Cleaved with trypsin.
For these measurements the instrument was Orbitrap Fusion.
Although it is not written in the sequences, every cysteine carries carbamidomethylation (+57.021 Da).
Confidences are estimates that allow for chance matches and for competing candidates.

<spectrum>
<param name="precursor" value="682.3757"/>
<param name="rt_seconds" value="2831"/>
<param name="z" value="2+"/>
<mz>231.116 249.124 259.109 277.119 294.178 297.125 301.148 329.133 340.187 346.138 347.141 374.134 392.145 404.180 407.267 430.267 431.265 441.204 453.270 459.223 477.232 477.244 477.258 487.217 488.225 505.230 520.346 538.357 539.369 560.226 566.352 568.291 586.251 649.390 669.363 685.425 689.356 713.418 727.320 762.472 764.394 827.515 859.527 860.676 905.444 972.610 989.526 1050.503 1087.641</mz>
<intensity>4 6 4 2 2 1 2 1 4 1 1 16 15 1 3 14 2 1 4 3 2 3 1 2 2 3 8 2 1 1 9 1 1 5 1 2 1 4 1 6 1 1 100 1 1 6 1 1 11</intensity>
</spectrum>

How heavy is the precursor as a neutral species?
First m/z − 1.00728, then × 2: 1362.737 Da.

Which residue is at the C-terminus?
The residue is lysine (K).

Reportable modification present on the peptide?
No, nothing to report.

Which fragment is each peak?
294.18	y2
407.27	y3
520.35	y4
649.39	y5
762.47	y6
859.53	y7
430.27	y7^2
972.61	y8
1087.64	y9
277.12	b2
392.15	b3
505.23	b4
259.11	b2-H2O
374.13	b3-H2O
487.22	b4-H2O
249.12	a2
477.23	a4
340.19	PLE internal
453.27	LPLE internal
566.35	PLELL internal
713.42	PLELLF internal

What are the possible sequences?
1. EFDLPLELLFK, 0.99

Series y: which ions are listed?
y2, y3, y4, y5, y6, y7, y8 and y9.

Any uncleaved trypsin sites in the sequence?
Count: 0.

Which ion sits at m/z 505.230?
m/z 505.230, ion b4, the first 4 residues (EFDL), charge 1+.

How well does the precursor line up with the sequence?
The expected m/z is 682.3790, making the error -4.9 ppm.